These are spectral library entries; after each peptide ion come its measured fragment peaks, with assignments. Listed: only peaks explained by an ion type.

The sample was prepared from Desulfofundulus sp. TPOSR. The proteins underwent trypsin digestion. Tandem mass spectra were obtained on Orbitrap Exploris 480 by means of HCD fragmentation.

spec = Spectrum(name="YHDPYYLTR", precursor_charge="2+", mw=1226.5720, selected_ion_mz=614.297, m_z=[110.072, 136.076, 175.119, 253.094, 273.136, 301.131, 398.146, 416.158, 532.767, 552.317, 812.433, 927.461], rel=[15, 16, 9, 15, 12, 47, 4, 26, 23, 3, 100, 38], assignment=["imm. H", "imm. Y", "y1", "internal HD", "a2", "b2", "b3-H2O", "b3", "y8++", "y4", "y6", "y7"])
Probability: 0.99

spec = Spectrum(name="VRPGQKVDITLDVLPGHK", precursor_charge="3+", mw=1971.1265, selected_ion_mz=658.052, m_z=[110.072, 129.103, 239.150, 256.178, 374.237, 383.243, 438.248, 440.757, 538.313, 551.331, 650.400, 661.879, 666.403, 765.432, 878.515, 880.503, 979.562, 1207.673], rel=[21, 68, 44, 45, 23, 29, 100, 42, 21, 23, 17, 36, 25, 52, 39, 25, 42, 15], assignment=["imm. H", "y1-H2O", "b2-NH3", "b2", "b7-H2O++", "b7++", "y4", "b8++", "b5", "y5", "y6", "b12++", "b6", "y7", "y8", "b8", "y9", "y11"])
Probability: 0.99